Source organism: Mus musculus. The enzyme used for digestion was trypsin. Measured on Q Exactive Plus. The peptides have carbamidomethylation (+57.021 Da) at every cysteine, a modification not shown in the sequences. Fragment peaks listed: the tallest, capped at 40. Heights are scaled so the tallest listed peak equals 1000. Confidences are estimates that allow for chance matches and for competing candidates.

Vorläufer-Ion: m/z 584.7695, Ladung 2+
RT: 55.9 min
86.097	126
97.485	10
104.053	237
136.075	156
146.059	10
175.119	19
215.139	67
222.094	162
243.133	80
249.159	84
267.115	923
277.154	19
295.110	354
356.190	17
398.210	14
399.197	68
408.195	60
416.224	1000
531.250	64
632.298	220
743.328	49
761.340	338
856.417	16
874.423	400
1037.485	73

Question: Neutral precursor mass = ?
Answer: The calculation (m/z − 1.00728) × 2 returns 1167.524 Da.

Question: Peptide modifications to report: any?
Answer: None.

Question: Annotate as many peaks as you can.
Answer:
y4: 416.22
a2: 267.12
y8: 874.42
b2: 295.11
y7: 761.34
imm. M: 104.05
y6: 632.30
imm. Y: 136.08
imm. L/I: 86.10
internal-YL-CO: 249.16
internal-LE: 243.13
y9: 1037.49
y4-NH3: 399.20
internal-LE-CO: 215.14
y5: 531.25
b3: 408.20
y7-H2O: 743.33
y1: 175.12
internal-YL: 277.15
y8-H2O: 856.42
y4-H2O: 398.21

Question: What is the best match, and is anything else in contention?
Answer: MYLETDPSGR
Posterior probability: 99%
Could also be: none